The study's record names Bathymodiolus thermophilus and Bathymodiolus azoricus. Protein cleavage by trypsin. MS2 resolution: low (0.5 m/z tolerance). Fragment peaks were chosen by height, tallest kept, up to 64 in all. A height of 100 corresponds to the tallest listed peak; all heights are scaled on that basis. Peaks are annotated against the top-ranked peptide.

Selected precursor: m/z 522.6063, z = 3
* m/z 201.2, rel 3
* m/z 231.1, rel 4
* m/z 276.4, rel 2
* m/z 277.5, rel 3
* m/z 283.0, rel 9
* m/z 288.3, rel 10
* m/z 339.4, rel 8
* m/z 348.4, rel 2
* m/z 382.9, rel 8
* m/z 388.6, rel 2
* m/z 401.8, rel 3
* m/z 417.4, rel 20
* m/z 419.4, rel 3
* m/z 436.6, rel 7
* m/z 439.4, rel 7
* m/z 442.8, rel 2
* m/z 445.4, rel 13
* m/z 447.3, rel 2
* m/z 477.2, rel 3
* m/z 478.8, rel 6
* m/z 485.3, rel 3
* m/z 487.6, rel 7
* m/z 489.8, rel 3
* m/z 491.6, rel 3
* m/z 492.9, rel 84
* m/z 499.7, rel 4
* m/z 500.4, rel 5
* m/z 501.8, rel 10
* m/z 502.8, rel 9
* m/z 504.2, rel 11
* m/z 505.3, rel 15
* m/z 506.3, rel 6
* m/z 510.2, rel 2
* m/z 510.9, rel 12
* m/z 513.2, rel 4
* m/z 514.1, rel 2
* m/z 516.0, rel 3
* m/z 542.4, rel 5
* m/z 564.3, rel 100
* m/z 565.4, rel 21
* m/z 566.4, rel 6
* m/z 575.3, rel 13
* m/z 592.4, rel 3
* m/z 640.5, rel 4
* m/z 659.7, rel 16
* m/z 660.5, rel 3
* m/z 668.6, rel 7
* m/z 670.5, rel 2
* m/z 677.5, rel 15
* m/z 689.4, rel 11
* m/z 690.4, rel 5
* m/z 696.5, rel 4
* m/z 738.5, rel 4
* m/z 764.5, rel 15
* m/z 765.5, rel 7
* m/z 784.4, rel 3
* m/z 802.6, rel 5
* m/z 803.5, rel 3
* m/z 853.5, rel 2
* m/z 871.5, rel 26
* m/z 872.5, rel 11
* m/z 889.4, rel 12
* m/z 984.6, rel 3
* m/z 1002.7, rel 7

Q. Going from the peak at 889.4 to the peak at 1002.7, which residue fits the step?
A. Here the gap is 113.3, a match for leucine or isoleucine (L/I) with its residue mass of 113.1.

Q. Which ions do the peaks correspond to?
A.
288.3,y_2 +LR
417.4,y_3 +E
564.3,y_4 +F
283.0,y_4++
677.5,y_5 +I
764.5,y_6 +S
382.9,y_6++
439.4,y_7++ +L
504.2,y_8++ +E
668.6,y_11++ +SIE
231.1,b_2 +TE
689.4,b_6
401.8,b_7++ +L
889.4,b_8 +S
445.4,b_8++
1002.7,b_9 +I
501.8,b_9++
575.3,b_10++ +F
696.5,b_12++ +EL
542.4,b_5-H2O
871.5,b_8-H2O
984.6,b_9-H2O
492.9,b_9-H2O++
565.4,y_4 isotope
690.4,b_6 isotope
765.5,y_6 isotope
872.5,b_8-H2O isotope

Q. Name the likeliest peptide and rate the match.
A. TESIEELSIFELR (secure)

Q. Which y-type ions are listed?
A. y2, y3, y4, y5, y6, y7, y8 and y11.

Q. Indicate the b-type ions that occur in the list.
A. b2, b6, b7, b8, b9, b10 and b12.

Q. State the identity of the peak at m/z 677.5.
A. The peak at m/z 677.5 belongs to y_5, i.e. the last 5 residues (IFELR), charge 1+.